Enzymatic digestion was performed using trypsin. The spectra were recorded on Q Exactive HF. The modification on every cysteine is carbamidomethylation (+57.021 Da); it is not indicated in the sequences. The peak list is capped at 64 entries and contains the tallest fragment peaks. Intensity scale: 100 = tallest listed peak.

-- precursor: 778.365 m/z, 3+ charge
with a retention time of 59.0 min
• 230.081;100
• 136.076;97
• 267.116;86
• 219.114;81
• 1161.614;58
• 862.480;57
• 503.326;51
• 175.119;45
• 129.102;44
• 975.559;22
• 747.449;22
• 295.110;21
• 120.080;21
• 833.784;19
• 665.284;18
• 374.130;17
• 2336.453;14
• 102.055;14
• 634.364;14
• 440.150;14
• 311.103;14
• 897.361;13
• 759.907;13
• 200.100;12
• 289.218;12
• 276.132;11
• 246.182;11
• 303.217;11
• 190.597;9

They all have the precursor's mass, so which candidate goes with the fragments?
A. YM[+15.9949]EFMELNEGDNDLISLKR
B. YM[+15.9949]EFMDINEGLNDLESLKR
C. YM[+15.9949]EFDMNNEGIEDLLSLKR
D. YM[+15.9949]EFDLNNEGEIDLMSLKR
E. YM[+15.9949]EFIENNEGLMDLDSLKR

Option D. Ion types: b and y; matched: 5 for A, 5 for B, 5 for C, 10 for D and 5 for E.

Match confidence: confident, 99%
Fragment matches: y1 (175.119) | y2 (303.217) | y4 (503.326) | y5 (634.364) | y6 (747.449) | y7 (862.480) | y8 (975.559) | y10 (1161.614) | b2 (311.103) | b3 (440.150) | Imm-E (102.055) | Imm-F (120.080) | Imm-Y (136.076)